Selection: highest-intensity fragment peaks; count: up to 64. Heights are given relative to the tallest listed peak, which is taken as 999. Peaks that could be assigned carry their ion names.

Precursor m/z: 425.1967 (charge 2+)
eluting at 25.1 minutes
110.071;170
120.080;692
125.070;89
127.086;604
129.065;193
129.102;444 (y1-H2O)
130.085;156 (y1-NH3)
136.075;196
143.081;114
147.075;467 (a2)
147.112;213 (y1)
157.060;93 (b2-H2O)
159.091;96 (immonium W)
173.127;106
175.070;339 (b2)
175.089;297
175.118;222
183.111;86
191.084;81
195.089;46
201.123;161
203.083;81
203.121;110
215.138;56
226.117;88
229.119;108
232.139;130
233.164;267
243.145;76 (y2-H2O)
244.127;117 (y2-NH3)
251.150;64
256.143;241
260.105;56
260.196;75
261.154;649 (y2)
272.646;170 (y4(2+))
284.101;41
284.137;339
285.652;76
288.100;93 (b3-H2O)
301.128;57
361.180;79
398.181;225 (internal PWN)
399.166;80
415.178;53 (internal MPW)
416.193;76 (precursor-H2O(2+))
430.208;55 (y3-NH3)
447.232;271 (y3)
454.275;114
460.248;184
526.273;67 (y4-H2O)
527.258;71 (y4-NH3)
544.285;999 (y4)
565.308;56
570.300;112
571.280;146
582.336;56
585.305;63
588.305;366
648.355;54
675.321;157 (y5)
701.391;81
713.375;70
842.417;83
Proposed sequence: SSMPWNK (99%)
Mods: none
Backbone bonds with an ion: 5 of 6
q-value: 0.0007
Protein: RNA cytosine C(5)-methyltransferase NSUN2 (NSUN2, Q08J23)
Residues: 431-437
Taxon: Homo sapiens
Likely co-fragmented peptide: AMVEEMQGHLK/3 at m/z 424.87, with b2 203.08, y2 260.20, y4 454.28, y5 582.34, y6 713.38, y7 842.42

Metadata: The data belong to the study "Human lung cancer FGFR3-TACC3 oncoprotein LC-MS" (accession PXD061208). In terms of species, the sample is from Homo sapiens. Sample conditions: strain: A549; material: cell lysate immunoprecipitate; extract: anti-FLAG immunoprecipitation. For digestion, trypsin was used. Instrument: Orbitrap Exploris 480; fragmentation: HCD.